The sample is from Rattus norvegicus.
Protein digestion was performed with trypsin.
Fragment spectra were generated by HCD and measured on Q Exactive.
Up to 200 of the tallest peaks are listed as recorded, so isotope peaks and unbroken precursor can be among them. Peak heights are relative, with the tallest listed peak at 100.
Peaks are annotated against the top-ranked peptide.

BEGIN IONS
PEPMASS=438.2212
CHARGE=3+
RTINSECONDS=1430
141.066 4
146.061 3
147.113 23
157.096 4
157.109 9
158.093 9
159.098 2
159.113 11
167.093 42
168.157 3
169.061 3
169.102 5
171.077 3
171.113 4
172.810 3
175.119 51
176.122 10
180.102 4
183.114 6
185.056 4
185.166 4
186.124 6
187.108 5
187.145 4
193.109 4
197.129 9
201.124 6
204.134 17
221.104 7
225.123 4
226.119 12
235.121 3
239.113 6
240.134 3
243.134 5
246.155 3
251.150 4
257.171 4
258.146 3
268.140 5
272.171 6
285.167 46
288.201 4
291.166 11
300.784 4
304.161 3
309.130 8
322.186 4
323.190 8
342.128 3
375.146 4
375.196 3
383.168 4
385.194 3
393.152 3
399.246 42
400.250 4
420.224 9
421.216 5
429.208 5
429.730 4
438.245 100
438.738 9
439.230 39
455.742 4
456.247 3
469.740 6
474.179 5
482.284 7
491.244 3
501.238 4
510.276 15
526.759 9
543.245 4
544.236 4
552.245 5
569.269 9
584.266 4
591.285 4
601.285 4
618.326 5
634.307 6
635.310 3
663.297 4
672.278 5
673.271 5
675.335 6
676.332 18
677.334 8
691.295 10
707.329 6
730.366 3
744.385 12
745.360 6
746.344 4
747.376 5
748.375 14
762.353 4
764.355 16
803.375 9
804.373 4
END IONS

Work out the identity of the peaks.
mz,ion
569.269,y4
803.375,y6
285.167,b2
510.276,b4
744.385,b6
469.740,b7^2
526.759,b8^2
591.285,b9^2
243.134,y2-18
552.245,y4-17
268.140,b2-17
257.171,a2
482.284,a4
804.373,y6 isotope

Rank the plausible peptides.
RQPQPHH[+57.0215]NEL
Assignment confidence: fairly high
Not ruled out: none

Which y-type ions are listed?
y4 and y6.

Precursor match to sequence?
Against the calculated m/z of 438.2217, the error is -1.1 ppm.

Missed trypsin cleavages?
No cut occurred after R1, so the count is 1.